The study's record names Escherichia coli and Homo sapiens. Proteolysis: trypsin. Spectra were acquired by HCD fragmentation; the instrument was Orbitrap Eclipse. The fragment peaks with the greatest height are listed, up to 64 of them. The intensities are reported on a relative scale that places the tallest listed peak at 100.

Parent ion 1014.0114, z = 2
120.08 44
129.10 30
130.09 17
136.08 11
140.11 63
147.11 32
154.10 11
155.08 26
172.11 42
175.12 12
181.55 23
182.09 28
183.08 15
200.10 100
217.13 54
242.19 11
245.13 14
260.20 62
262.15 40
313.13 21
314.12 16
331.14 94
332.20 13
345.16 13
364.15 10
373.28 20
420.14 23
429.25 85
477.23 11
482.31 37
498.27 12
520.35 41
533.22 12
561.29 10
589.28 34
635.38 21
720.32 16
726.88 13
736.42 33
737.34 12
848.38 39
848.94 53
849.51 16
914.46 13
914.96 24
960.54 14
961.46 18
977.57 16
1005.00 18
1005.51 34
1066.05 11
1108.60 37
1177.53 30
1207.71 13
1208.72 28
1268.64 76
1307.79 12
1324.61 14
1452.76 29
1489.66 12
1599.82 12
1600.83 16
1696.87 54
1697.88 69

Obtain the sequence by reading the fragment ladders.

The precursor at m/z 1014.0114, charge 2+, has a neutral mass of 2026.008 Da.

y ladder as read from the C-terminus, with water plus a proton (19.018) as the base:
y1 147.11: +128.09 = K
y2 260.20: +113.09 = L/I
y3 373.28: +113.08 = L/I
y4 520.35: +147.07 = F
y5 635.38: +115.03 = D
y6 736.42: +101.04 = T
y7 849.51: +113.09 = L/I
y8 977.57: +128.06 = Q
y9 1108.60: +131.03 = M
y10 1268.64: +160.04 = C(+57.02)
y ion 1452.76: +184.12 = maybe A + L/I; order not shown
y ion 1599.82: +147.06 = F
y ion 1696.87: +97.05 = P
Remainder from the last y ion to MH+: 330.15 = a gap (residues unknown)

b ladder (N-terminus first), start = proton (1.007):
b2 200.10: +199.09 = maybe A + Q; order not shown
b3 331.14: +131.04 = M

Reading, N- to C-terminus: <gap 199.09>MPF<gap 184.12>C[Carbamidomethyl]MQLTDFLLK (unresolved stretches are given as masses). I and L are not distinguished.

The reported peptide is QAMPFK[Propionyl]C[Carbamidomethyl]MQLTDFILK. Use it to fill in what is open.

QA accounts for the 199.09 gap (calc. 199.096).
K[Propionyl] accounts for the 184.12 gap (calc. 184.121).
Calculated mass 2026.009 Da; observed 2026.008 Da.

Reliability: strong, 90%
Annotated peaks: 120.08 is imm. F | 129.10 is y1-H2O | 130.09 is y1-NH3 | 147.11 is y1 | 172.11 is a2 | 182.09 is b2-H2O | 183.08 is b2-NH3 | 200.10 is b2 | 217.13 is int PF-CO | 242.19 is y2-H2O | 245.13 is int PF | 260.20 is y2 | 313.13 is b3-H2O | 314.12 is b3-NH3 | 331.14 is b3 | 332.20 is int FK[Propionyl] | 345.16 is int K[Propionyl]C[Carbamidomethyl] | 364.15 is int TDF | 373.28 is y3 | 420.14 is int C[Carbamidomethyl]MQ | 429.25 is int PFK[Propionyl] | 477.23 is int LTDF | 520.35 is y4 | 533.22 is int C[Carbamidomethyl]MQL | 589.28 is int PFK[Propionyl]C[Carbamidomethyl] | 635.38 is y5 | 720.32 is int PFK[Propionyl]C[Carbamidomethyl]M | 726.88 is y11(2+) | 736.42 is y6 | 848.38 is int PFK[Propionyl]C[Carbamidomethyl]MQ | 848.94 is y13(2+) | 849.51 is y7 | 914.46 is y14(2+) | 914.96 is y14(2+) iso1 | 960.54 is y8-NH3 | 977.57 is y8 | 1005.00 is p-H2O(2+) | 1005.51 is p-NH3(2+) | 1108.60 is y9 | 1268.64 is y10 | 1452.76 is y11 | 1489.66 is b12-H2O | 1599.82 is y12 | 1600.83 is y12 iso1 | 1696.87 is y13 | 1697.88 is y13 iso1